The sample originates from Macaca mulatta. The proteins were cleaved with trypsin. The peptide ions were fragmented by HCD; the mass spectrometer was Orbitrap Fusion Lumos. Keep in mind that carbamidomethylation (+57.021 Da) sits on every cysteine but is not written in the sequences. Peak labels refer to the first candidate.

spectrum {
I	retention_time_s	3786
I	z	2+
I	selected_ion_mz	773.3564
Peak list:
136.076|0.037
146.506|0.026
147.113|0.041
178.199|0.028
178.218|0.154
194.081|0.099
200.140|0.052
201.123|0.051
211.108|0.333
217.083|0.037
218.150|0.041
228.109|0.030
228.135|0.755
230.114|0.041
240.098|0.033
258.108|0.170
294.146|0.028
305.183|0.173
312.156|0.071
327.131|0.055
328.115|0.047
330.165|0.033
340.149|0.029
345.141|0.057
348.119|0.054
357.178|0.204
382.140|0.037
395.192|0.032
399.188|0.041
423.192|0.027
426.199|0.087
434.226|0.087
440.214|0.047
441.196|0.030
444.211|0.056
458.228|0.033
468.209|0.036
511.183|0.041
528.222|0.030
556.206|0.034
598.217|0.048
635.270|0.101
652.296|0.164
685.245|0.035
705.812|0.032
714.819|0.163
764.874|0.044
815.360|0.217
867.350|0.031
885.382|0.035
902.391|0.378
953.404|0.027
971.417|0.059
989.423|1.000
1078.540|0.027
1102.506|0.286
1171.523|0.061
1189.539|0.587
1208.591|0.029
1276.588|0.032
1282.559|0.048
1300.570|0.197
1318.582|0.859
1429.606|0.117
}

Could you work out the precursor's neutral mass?
The calculation (m/z − 1.00728) × 2 returns 1544.698 Da.

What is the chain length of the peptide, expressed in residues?
13 amino acid residues.

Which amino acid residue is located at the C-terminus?
K, lysine.

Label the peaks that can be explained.
136.076: immonium Y, 147.113: y1+, 200.140: a2+, 201.123: y2-NH3+, 211.108: b2-NH3+, 217.083: internal ES, 218.150: y2+, 228.135: b2+, 230.114: internal QE-CO, 240.098: internal QE-H2O, 258.108: internal QE, 305.183: y3+, 312.156: internal ESL-H2O, 327.131: internal QES-H2O, 330.165: internal ESL, 340.149: b3-NH3+, 345.141: internal QES, 348.119: internal W[Dioxidation]E, 357.178: b3+, 382.140: internal YW[Dioxidation], 426.199: b4-H2O+, 434.226: y4+, 444.211: b4+, 458.228: internal QESL, 511.183: internal YW[Dioxidation]E, 556.206: internal SSYW[Dioxidation], 598.217: internal SYW[Dioxidation]E, 635.270: y5-NH3+, 652.296: y5+, 714.819: y12-H2O++, 815.360: y6+, 902.391: y7+, 971.417: y8-H2O+, 989.423: y8+, 1102.506: y9+, 1171.523: y10-H2O+, 1189.539: y10+, 1300.570: y11-H2O+, 1318.582: y11+, 1429.606: y12-NH3+

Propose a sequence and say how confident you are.
VQESLSSYW[Dioxidation]ESAK (0.90)